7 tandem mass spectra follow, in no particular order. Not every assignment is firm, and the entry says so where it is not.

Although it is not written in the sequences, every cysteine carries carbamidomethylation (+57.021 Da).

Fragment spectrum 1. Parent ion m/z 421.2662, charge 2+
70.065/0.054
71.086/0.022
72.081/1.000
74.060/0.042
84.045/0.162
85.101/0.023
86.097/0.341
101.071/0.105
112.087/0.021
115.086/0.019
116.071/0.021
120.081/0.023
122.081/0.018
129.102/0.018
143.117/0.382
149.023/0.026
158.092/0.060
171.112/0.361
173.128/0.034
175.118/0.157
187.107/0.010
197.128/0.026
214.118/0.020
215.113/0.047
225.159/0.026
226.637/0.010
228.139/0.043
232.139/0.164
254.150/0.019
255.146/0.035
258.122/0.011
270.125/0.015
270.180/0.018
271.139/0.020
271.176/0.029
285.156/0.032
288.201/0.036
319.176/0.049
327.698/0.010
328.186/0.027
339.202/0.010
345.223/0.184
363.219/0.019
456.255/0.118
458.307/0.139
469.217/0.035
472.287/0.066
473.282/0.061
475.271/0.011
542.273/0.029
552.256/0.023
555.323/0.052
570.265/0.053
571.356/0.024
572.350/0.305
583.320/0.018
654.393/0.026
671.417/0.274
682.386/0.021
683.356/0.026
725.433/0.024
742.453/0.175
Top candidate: VAVVQLGR 95%
Assigned peaks: 72.08 is V immonium, 84.05 is Q-NH3 immonium, 86.10 is L/I immonium, 101.07 is Q immonium, 112.09 is R-NH3 immonium, 143.12 is a2, 158.09 is y1-NH3, 171.11 is b2, 175.12 is y1, 215.11 is y2-NH3, 232.14 is y2, 270.18 is b3, 327.70 is y6-NH3^2, 345.22 is y3, 363.22 is y7-NH3^2, 456.26 is y4-NH3, 473.28 is y4, 555.32 is y5-NH3, 572.35 is y5, 654.39 is y6-NH3, 671.42 is y6, 725.43 is y7-NH3, 742.45 is y7

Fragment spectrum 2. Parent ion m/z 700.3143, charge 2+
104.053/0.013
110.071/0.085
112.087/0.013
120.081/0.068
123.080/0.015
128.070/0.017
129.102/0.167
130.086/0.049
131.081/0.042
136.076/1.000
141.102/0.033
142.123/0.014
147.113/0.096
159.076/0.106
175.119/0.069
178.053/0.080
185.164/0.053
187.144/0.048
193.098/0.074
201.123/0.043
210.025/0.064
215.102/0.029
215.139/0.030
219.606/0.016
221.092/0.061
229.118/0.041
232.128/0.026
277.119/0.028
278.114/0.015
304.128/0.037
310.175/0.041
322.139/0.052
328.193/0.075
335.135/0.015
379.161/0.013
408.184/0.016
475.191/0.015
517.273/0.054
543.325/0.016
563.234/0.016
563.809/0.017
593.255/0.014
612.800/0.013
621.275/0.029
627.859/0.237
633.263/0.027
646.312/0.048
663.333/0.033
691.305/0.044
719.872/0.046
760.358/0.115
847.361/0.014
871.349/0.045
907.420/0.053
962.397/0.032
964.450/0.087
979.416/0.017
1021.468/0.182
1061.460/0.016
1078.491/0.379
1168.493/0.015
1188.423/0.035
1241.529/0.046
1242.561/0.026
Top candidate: TGYGGGFNERENV 99%
Assigned peaks: 112.09 is R-NH3 immonium, 120.08 is F immonium, 131.08 is a2, 136.08 is Y immonium, 159.08 is b2, 193.10 is internal GY-CO, 215.10 is y2-NH3, 221.09 is internal GY, 232.13 is y2, 278.11 is internal GYG, 304.13 is b3-H2O, 322.14 is b3, 335.14 is internal GYGG, 379.16 is b4, 475.19 is b6-H2O, 517.27 is y4, 621.28 is y11^2, 633.26 is b12-NH3^2, 646.31 is y5, 691.31 is parent-H2O^2, 760.36 is y6, 907.42 is y7, 964.45 is y8, 1021.47 is y9, 1061.46 is y10-NH3, 1078.49 is y10, 1168.49 is b11

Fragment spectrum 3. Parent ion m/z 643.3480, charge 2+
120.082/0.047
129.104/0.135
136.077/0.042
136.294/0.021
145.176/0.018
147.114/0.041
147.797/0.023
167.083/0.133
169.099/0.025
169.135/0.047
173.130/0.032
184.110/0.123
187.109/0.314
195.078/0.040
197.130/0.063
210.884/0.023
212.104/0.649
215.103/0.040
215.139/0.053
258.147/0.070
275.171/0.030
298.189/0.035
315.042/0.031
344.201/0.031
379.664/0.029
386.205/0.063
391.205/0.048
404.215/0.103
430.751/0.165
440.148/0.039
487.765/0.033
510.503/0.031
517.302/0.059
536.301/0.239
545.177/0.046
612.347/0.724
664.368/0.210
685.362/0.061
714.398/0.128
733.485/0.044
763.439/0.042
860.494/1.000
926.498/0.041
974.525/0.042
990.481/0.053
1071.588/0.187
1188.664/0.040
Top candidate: DVPNPVFLEQK 99%
Assigned peaks: 120.08 is F immonium, 129.10 is y1-H2O, 147.11 is y1, 169.14 is internal VP-CO, 184.11 is internal PN-CO, 187.11 is a2, 197.13 is internal VP, 212.10 is internal PN, 215.10 is b2, 258.15 is y2-NH3, 275.17 is y2, 344.20 is internal PVF, 386.21 is y3-H2O, 404.22 is y3, 430.75 is y7^2, 487.77 is y8^2, 517.30 is y4, 536.30 is y9^2, 664.37 is y5, 763.44 is y6, 860.49 is y7, 974.53 is y8, 1071.59 is y9

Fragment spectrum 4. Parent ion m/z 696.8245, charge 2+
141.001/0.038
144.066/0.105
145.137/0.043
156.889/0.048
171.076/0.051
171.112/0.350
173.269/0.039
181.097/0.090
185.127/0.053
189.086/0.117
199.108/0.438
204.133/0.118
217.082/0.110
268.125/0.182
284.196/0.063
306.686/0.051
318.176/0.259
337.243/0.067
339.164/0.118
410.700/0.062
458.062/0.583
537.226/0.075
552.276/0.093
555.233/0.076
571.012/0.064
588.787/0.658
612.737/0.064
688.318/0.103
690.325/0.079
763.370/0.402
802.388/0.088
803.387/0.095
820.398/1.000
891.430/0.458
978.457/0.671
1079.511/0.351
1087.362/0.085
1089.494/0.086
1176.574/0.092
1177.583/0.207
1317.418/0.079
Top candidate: DTPTSAGPNSFNKG 99%
Assigned peaks: 171.11 is internal TP-CO, 181.10 is internal TP-H2O, 189.09 is a2, 199.11 is internal TP, 204.13 is y2, 217.08 is b2, 318.18 is y3, 410.70 is y8^2, 552.28 is y5, 555.23 is b6-H2O, 588.79 is y12^2, 688.32 is parent-NH3^2, 763.37 is y7, 802.39 is y8-H2O, 820.40 is y8, 891.43 is y9, 978.46 is y10, 1079.51 is y11, 1176.57 is y12

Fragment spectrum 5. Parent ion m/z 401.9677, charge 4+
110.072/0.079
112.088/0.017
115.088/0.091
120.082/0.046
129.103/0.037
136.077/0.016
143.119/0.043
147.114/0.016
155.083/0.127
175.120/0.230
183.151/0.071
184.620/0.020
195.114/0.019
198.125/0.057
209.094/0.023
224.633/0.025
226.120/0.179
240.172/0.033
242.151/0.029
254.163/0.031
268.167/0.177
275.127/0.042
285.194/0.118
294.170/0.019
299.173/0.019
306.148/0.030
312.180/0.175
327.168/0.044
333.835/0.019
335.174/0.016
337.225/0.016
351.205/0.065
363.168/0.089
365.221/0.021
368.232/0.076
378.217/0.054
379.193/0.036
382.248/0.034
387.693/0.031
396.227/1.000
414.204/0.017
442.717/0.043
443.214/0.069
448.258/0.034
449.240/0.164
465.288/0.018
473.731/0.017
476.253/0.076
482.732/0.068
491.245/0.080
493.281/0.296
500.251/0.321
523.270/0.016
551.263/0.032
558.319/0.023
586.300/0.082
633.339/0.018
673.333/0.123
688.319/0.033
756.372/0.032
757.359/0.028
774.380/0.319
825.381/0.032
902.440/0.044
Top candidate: PGLQPLPQTSHHHR 99%
Assigned peaks: 110.07 is H immonium, 112.09 is R-NH3 immonium, 155.08 is b2, 175.12 is y1, 198.13 is internal QP-CO, 226.12 is internal QP, 240.17 is a3, 242.15 is internal LQ, 268.17 is b3, 275.13 is internal HH, 294.17 is y2-H2O, 299.17 is internal GLQ, 312.18 is y2, 327.17 is internal PQT, 333.84 is y8^3, 368.23 is a4, 378.22 is b4-H2O, 387.69 is y6^2, 396.23 is b4, 414.20 is internal PQTS, 442.72 is y7-H2O^2, 443.21 is y7-NH3^2, 449.24 is y3, 465.29 is a5, 476.25 is b5-NH3, 491.25 is y8-H2O^2, 493.28 is b5, 500.25 is y8^2, 551.26 is internal PQTSH, 586.30 is y4, 673.33 is y5, 688.32 is internal PQTSHH, 756.37 is y6-H2O, 757.36 is y6-NH3, 774.38 is y6, 902.44 is y7

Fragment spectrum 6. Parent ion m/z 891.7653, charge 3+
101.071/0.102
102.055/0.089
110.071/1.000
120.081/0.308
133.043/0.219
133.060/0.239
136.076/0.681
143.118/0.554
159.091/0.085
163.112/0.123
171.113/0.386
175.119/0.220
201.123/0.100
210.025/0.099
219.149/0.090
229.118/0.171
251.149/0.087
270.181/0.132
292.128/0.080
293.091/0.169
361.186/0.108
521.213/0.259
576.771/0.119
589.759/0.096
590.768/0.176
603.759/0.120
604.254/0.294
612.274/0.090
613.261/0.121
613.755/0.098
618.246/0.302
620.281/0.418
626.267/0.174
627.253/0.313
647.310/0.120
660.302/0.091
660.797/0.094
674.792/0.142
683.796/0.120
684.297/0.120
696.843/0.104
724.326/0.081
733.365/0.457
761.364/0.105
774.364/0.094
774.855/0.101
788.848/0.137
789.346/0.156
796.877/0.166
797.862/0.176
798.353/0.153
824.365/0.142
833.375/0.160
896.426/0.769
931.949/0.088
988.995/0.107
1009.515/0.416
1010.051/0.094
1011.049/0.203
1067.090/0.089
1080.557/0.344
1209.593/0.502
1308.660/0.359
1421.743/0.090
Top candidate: AFVN[Deamidated]QHLCGSHLVEALYLVCGER 50%; or AFVNQ[Deamidated]HLCGSHLVEALYLVCGER 30%; or AFVNQHLCGSHLVEALYLVCGER selected as M+1 20%
Assigned peaks (top candidate): 101.07 is Q immonium, 102.06 is E immonium, 110.07 is H immonium, 120.08 is F immonium, 133.04 is C(cam) immonium, 136.08 is Y immonium, 175.12 is y1, 201.12 is internal VE-CO, 229.12 is internal VE, 251.15 is internal HL, 361.19 is y3, 521.21 is y4, 620.28 is y5, 733.37 is y6, 896.43 is y7, 931.95 is y16^2, 1009.52 is y8, 1080.56 is y9, 1209.59 is y10, 1308.66 is y11, 1421.74 is y12

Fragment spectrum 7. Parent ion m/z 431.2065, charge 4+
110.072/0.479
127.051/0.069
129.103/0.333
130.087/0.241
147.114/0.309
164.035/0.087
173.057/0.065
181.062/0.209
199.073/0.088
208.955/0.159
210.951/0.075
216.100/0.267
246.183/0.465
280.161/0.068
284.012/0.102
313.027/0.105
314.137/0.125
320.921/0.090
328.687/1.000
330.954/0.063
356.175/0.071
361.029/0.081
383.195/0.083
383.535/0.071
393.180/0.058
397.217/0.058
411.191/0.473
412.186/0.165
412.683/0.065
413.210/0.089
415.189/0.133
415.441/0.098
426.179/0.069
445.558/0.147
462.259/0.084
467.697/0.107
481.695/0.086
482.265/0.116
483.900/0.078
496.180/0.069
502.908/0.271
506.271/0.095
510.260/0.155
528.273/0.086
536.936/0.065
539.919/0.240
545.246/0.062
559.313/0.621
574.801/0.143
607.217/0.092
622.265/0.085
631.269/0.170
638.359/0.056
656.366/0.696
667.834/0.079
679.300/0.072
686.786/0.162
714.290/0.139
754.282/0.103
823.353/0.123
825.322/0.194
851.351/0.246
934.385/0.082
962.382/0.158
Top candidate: SQGDGEHFAHPPSEVK 99%
Assigned peaks: 110.07 is H immonium, 129.10 is y1-H2O, 130.09 is y1-NH3, 147.11 is y1, 173.06 is internal GD, 199.07 is b2-NH3, 216.10 is b2, 246.18 is y2, 280.16 is y5^2, 314.14 is internal PSE, 328.69 is y6^2, 356.18 is internal HFA, 383.54 is y10^3, 397.22 is y7^2, 411.19 is internal PPSE, 445.56 is y12^3, 462.26 is y4, 483.90 is y13^3, 502.91 is y14^3, 506.27 is y9^2, 510.26 is internal PPSEV, 559.31 is y5, 574.80 is y10^2, 622.27 is b12-NH3^2, 638.36 is y6-H2O, 656.37 is y6, 667.83 is y12^2

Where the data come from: Species of origin: Homo sapiens. Dissociation method: HCD.